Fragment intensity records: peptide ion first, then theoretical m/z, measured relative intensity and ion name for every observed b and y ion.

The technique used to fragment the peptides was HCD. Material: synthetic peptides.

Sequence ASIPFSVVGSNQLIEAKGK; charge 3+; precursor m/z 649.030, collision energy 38
147.1128	27	y1
159.0764	22	b2
204.1343	50	y2
272.1605	4	b3
323.2001	6	y6++
332.2292	44	y3
403.2664	49	y4
500.7929	4	y9++
532.3090	93	y5
544.3090	5	y10++
572.8196	10	y11++
622.3539	21	y12++
645.3930	100	y6
671.8881	5	y13++
715.4041	8	y14++
758.4771	48	y7
788.9383	4	y15++
837.4647	6	y16++
886.5356	12	y8
1000.5786	12	y9
1087.6106	16	y10
1144.6321	79	y11
1243.7004	40	y12
1342.7689	7	y13
1429.8009	16	y14
1576.8694	4	y15

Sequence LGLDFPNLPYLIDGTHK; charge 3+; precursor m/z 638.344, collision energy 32
147.1128	3	y1
171.1128	20	b2
284.1717	9	y2
284.1969	4	b3
335.6796	2	y6++
399.2238	14	b4
442.2408	28	y4
522.2797	25	y9++
546.2922	11	b5
557.2678	26	y5
578.8217	4	y10++
635.8431	2	y11++
643.3450	4	b6
670.3519	33	y6
684.3695	34	y12++
757.3879	21	b7
757.9037	11	y13++
783.4359	28	y7
870.4720	15	b8
900.4700	2	y16++
946.4993	18	y8
1043.5520	100	y9
1130.5880	4	b10
1156.6361	8	y10
1270.6790	4	y11
1367.7318	12	y12

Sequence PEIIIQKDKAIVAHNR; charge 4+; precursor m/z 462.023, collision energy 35
175.1190	41	y1
213.6140	9	y3++
227.1026	33	b2
249.1326	5	y4++
289.1619	12	y2
298.6668	5	y5++
340.1867	26	b3
390.7274	3	y7++
426.2208	21	y3
453.2708	19	b4
454.7749	5	y8++
464.9405	2	y12+++
473.9572	100	b13+++
497.2579	41	y4
502.6352	3	y13+++
512.2883	5	y9++
533.3188	3	b9++
557.6578	5	b15+++
566.3548	3	b5
568.8373	5	b10++
576.3358	10	y10++
583.3441	2	y15+++
596.3263	33	y5
640.3651	9	y11++
696.9072	10	y12++
709.4104	12	y6
710.4321	40	b13++
753.4492	7	y13++
780.4475	16	y7
908.5425	5	y8
1023.5694	5	y9

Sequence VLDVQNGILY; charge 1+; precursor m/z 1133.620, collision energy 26
213.1598	2	b2
295.1652	2	y2
328.1867	18	b3
427.2551	12	b4
555.3137	23	b5
579.3137	5	y5
669.3566	19	b6
707.3723	19	y6
726.3781	56	b7
806.4407	4	y7
839.4622	100	b8
952.5462	42	b9

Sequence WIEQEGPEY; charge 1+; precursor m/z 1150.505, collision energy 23
300.1707	10	b2
408.1765	22	y3
429.2133	10	b3
465.1980	23	y4
557.2719	31	b4
594.2406	36	y5
686.3144	100	b5
722.2991	42	y6
743.3359	66	b6
840.3887	4	b7
851.3417	45	y7
964.4258	3	y8
969.4312	50	b8

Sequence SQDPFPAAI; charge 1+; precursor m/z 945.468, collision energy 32
132.1019	2	y1
203.1390	9	y2
216.0979	9	b2
274.1761	5	y3
331.1248	34	b3
371.2289	100	y4
428.1776	14	b4
518.2973	8	y5
575.2460	13	b5
615.3501	10	y6
672.2988	2	b6
730.3770	1	y7
743.3359	3	b7
814.3730	4	b8

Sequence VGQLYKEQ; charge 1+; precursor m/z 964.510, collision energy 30
285.1557	100	b3
398.2398	53	b4
404.2140	87	y3
561.3031	29	b5
567.2773	41	y4
680.3614	12	y5
689.3981	12	b6
818.4407	71	b7
865.4414	10	y7

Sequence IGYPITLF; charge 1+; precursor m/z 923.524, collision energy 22
334.1761	3	b3
380.2180	3	y3
431.2289	14	b4
544.3130	34	b5
590.3548	100	y5
645.3607	45	b6
753.4182	16	y6
758.4447	82	b7
810.4396	2	y7